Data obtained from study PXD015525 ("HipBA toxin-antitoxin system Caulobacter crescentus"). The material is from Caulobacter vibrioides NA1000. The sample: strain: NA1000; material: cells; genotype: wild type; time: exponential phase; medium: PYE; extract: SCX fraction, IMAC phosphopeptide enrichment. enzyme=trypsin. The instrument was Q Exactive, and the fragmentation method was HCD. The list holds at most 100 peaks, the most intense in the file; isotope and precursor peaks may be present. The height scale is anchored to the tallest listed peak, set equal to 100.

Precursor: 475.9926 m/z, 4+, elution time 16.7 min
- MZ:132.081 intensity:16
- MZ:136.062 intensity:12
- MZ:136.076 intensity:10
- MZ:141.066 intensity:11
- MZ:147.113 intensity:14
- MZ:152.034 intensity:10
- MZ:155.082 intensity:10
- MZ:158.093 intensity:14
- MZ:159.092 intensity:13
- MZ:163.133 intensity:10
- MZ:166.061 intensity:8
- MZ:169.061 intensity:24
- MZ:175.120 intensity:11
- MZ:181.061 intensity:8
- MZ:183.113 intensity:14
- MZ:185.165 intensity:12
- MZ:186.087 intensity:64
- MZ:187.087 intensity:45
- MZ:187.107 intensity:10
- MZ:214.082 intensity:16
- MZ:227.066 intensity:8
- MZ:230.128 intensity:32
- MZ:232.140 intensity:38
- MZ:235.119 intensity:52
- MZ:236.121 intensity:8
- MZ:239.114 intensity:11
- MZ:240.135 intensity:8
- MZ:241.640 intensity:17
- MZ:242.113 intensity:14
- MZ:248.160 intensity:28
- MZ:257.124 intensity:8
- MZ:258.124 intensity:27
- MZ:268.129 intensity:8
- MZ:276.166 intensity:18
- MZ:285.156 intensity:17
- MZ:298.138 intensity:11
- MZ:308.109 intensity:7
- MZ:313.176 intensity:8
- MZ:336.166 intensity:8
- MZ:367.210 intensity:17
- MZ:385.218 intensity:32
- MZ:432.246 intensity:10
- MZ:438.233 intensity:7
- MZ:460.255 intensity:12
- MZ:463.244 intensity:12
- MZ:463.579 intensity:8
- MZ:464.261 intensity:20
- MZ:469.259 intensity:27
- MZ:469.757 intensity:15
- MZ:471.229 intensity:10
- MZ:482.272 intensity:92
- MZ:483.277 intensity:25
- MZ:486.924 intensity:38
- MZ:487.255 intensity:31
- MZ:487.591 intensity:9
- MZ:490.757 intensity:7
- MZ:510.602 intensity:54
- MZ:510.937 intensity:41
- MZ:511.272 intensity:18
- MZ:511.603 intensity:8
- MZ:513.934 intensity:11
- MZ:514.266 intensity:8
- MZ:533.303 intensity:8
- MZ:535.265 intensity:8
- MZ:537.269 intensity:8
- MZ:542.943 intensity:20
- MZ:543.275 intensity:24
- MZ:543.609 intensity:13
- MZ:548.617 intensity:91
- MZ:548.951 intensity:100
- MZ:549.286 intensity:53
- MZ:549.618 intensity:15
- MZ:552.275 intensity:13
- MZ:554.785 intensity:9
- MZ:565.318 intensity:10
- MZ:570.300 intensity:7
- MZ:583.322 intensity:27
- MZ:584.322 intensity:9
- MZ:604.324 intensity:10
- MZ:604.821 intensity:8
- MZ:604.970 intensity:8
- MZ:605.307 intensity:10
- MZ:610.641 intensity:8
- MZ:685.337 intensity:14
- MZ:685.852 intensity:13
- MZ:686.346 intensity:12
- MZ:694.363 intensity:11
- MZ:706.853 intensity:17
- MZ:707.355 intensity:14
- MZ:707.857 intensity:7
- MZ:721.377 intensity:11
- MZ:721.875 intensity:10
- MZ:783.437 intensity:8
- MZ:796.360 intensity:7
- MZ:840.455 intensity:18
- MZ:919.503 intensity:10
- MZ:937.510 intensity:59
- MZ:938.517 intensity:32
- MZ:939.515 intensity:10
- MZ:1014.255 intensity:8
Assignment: AWNAAYVQPSRRPGDGR
Reliability: almost certain, 99%
Close rivals: none
Formula: C82H125N29O24; Precursor error: -2.1 ppm; Intensity explained: 37%; Bond coverage: 7 of 16; Source protein: Glycine--tRNA ligase alpha subunit (glyQ, B8H516); Protein positions: 53-69; Protein's organism: Caulobacter vibrioides; Observed mass: 1899.941 Da; Order taken from the database: Y6-D15
Ions assigned: imm Y at 136.076; y1-NH3 at 158.093; imm W at 159.092; y1 at 175.120; a2 at 230.128; y2 at 232.140; internal NAA at 257.124; b2 at 258.124; y12³⁺ at 463.244; y12³⁺ iso1 at 463.579; y13³⁺ at 486.924; y13³⁺ iso1 at 487.255; y13³⁺ iso2 at 487.591; y9-NH3²⁺ at 490.757; y14³⁺ at 510.602; y14³⁺ iso1 at 510.937; y14³⁺ iso2 at 511.272; y14³⁺ iso3 at 511.603; y15³⁺ at 548.617; y15³⁺ iso1 at 548.951; y15³⁺ iso2 at 549.286; y15³⁺ iso3 at 549.618; y10-NH3²⁺ at 554.785; y11-NH3²⁺ at 604.324; y11-NH3²⁺ iso1 at 604.821; y16³⁺ at 610.641; y12-NH3²⁺ at 685.852; y12²⁺ at 694.363